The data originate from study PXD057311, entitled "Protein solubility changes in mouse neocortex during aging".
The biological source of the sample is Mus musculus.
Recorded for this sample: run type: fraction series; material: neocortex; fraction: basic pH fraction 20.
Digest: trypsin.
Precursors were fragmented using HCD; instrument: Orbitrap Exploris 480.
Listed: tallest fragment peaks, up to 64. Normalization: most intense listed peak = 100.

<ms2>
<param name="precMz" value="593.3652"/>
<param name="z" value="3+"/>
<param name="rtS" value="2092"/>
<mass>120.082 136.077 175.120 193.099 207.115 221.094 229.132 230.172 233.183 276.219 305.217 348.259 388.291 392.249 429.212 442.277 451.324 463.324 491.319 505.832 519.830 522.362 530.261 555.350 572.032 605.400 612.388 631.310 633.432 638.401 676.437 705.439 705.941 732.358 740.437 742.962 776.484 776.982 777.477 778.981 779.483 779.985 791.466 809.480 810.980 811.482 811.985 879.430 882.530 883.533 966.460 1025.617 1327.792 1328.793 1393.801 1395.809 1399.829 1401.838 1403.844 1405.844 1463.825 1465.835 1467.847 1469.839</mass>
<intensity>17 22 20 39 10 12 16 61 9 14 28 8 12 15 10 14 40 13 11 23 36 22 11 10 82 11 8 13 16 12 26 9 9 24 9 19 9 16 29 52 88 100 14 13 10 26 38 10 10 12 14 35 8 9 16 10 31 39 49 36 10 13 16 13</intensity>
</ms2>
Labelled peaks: y1 at 451.324, y2 at 522.362, y4 at 740.437, b1 at 392.249, b2 at 491.319, b4^2 at 519.830, b5^2 at 555.350, y3-CH4SO at 605.400, y4-CH4SO at 676.437, y5-CH4SO at 791.466, a2 at 463.324, parent-CH4SO^3 at 572.032, intact tag at 305.217
Possible identities:
1. [TMTpro]-SVK[TMTpro]DAM[Oxidation]AK[TMTpro] 90%
PTMs: a TMTpro tag on the N-terminus, a TMTpro tag on K3, oxidation on M6 and a TMTpro tag on K8; Molecular formula: C59[13C]21H139N13[15N]6O22S; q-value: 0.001; Source protein: Reticulon-4 (Rtn4, Q99P72); Protein positions: 1142-1149